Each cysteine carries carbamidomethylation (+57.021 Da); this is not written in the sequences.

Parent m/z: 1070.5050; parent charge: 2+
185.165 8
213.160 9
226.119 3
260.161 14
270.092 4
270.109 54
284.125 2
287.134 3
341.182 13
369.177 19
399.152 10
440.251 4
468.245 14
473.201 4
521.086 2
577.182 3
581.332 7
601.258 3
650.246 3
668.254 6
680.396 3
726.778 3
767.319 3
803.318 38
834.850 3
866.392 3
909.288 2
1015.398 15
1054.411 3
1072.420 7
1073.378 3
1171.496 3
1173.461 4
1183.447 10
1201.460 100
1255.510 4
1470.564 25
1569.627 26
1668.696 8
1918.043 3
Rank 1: KGDGDQSDPDGEPGDVVIVIQ 99%
Mods: none
Molecular formula: C89H142N24O37
Theoretical neutral mass: 2138.9968 Da
Precursor mass error: -0.6 ppm
Cleavages seen: 10 of 20
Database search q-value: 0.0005
Protein's organism: Caenorhabditis elegans
Neutral mass: 2138.995 Da
Order not shown by the fragments: K1-D5, S7-D8, P9-D10, P13-D15, I18-V19, I20-Q21
Explained peaks: 260.161 -> y2, 473.201 -> b5, 601.258 -> b6, 803.318 -> b8, 1015.398 -> b10, 1072.420 -> b11, 1201.460 -> b12, 1470.564 -> b15, 1569.627 -> b16, 1668.696 -> b17, 834.850 -> b17^2, 284.125 -> b3-NH3, 1054.411 -> b11-H2O, 1183.447 -> b12-H2O, 726.778 -> b15-H2O^2, 1173.461 -> a12, 185.165 -> int VI-CO, 213.160 -> int VI, 270.109 -> int PDG, 369.177 -> int PGDV, 399.152 -> int PDGE, 468.245 -> int PGDVV, 581.332 -> int PGDVVI

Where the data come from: Species sampled: Caenorhabditis elegans. Sample conditions: strain: syp-4::ha(ie29); gfp::cosa-1(meIs8); genotype: HA-tagged SYP-4, GFP-tagged COSA-1; material: meiotic nuclei from germline; time: young adult (48 hours after L1); medium: peptone-enriched nematode growth medium with E. coli OP50; treatment: bait: anti-HA antibody (SYP-4::HA); extract: anti-HA immunoprecipitation, in-gel digestion. Protease used: chymotrypsin.